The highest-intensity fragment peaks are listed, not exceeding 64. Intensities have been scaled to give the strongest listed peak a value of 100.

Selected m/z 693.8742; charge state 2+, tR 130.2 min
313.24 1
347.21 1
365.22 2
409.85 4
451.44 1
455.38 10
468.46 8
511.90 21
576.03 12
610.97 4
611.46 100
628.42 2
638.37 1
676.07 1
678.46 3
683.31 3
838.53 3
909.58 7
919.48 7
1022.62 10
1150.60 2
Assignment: (tmtpro)-YPLC(cam)ALQAF (very strong)
Mods: a TMTpro tag on the N-terminus and carbamidomethylation on C4 | Elemental formula: C59[13C]7H100N12[15N]2O16S | Share of listed intensity explained: 21% | Bond coverage: 6 of 8 | Precursor neutral mass: 1385.734 Da
Peak annotations: {"347.21": "y3-H2O", "365.22": "y3", "468.46": "b1", "678.46": "b3", "838.53": "b4", "909.58": "b5", "919.48": "y8", "1022.62": "b6", "1150.60": "b7"}

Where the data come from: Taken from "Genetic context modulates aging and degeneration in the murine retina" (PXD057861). The sample under study is from Mus musculus. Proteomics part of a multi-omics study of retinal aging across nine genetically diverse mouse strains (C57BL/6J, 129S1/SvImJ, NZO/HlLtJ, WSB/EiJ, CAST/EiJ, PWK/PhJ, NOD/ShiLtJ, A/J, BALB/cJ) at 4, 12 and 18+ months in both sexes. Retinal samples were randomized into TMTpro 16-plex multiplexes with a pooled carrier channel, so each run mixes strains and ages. Half retinas extracted in methanol:acetonitrile:water, protein pellets resolubilized, reduced, alkylated, trypsin digested, C18 cleaned, TMTpro 16-plex labelled with pooled carrier; nanoLC 180 min on Orbitrap Eclipse with FAIMS, SPS MS3 real-time search, positive mode. Sample details: material: retina; mixed conditions: nine mouse strains at 4, 12 and 18 months, both sexes, plus pooled carrier channel. The proteins were cleaved with trypsin. Tandem mass spectra were obtained on Orbitrap Eclipse by means of CID fragmentation. The fragment scans are low resolution (about ±0.5 m/z).